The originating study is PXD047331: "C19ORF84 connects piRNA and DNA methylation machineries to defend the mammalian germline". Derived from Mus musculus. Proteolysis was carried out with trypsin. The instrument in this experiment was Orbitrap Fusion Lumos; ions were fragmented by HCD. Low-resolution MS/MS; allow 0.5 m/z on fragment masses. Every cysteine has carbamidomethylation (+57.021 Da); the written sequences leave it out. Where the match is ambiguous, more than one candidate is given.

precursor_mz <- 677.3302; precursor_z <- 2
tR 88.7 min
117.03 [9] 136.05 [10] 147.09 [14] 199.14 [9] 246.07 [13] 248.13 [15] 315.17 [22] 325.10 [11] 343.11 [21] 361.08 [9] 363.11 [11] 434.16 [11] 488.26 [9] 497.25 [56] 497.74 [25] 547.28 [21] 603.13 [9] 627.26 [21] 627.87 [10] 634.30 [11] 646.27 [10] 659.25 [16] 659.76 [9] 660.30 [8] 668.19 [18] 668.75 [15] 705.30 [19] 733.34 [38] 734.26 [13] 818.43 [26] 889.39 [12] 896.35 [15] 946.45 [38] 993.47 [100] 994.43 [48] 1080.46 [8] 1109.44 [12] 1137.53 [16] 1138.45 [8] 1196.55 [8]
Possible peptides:
#1 ESGSPYSVLADTK [very strong, 99%]
Formula: C58H92N14O23 | Precursor mass error: -0.1 ppm | Precursor neutral mass: 1352.646 Da
Fragment assignments: 993.47 y9, 497.25 y9 2+, 994.43 y9 M+1, 733.34 y7, 343.11 b4-H2O, 547.28 y5, 668.19 precursor-H2O 2+, 1137.53 y11, 248.13 y2, 896.35 y8, 147.09 y1, 734.26 y7 M+1, 246.07 a3, 363.11 y3, 434.16 y4, 646.27 y6, 136.05 immonium Y, 199.14 b2-H2O, 603.13 b6-H2O, 361.08 b4, 488.26 y9-H2O 2+, 1080.46 y10, 1138.45 y11 M+1